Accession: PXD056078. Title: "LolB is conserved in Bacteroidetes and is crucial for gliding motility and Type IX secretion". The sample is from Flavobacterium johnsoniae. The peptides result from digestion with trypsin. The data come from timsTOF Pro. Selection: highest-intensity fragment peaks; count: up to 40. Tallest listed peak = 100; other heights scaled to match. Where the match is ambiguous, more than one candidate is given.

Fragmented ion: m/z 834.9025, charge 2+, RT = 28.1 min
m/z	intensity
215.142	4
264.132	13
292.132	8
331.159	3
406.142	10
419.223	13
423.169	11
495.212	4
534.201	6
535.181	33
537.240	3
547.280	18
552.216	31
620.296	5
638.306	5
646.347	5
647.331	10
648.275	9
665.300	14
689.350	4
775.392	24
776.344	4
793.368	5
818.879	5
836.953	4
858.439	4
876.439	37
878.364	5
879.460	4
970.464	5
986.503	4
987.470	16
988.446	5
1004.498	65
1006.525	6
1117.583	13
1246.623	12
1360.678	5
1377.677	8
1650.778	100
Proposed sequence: QYMEIQTEVQANSK (near certain, 99%)
Mods: none | Calculated mass: 1667.7825 Da | Mass error: +4.8 ppm | Backbone bonds with an ion: 9 of 13 | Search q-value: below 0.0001 | Order not fixed by the main ion series: Q1-Y2, A11-K14
Marked peaks:
ion	m/z
a2	264.132
b2	292.132
y3-NH3	331.159
b3-NH3	406.142
y4	419.223
b3	423.169
b4-H2O	534.201
b4-NH3	535.181
internal YMEI	537.240
y5	547.280
b4	552.216
y6	646.347
b5-NH3	648.275
b5	665.300
y12(2+)	689.350
y7	775.392
b6	793.368
y8-H2O	858.439
y8	876.439
y9-H2O	986.503
y9-NH3	987.470
y9	1004.498
y10	1117.583
y11	1246.623
y12	1377.677